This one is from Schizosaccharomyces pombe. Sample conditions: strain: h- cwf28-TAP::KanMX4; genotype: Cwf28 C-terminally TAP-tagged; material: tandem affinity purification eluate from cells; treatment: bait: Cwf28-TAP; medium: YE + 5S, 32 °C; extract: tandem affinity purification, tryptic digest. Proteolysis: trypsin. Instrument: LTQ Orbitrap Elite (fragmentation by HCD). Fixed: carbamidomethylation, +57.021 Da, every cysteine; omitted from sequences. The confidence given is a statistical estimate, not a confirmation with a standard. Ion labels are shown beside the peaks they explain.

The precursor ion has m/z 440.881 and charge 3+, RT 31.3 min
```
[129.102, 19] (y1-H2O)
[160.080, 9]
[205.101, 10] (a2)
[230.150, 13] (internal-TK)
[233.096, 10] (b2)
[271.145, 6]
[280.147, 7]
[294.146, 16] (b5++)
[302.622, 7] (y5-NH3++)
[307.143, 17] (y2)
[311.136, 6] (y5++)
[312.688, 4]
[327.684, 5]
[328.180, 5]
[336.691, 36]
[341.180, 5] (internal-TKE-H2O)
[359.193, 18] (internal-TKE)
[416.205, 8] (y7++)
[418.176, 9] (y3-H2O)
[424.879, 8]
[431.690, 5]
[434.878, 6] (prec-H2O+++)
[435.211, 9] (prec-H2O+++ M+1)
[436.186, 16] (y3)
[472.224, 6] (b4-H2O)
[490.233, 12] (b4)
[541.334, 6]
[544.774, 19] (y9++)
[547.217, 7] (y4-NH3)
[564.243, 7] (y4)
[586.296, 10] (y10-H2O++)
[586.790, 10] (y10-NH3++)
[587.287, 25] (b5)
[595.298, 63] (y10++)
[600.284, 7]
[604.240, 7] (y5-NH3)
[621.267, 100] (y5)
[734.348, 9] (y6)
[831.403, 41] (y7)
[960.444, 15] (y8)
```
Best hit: MTKEPLGQECK (99%)
Modifications: only the fixed ones | Formula: C54H93N15O19S2 | Calculated mass: 1319.6214 Da | Explained intensity: 84% | Backbone bonds with an ion: 9 of 10 | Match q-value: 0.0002 | Species: Schizosaccharomyces pombe | Order taken from the database: C10-K11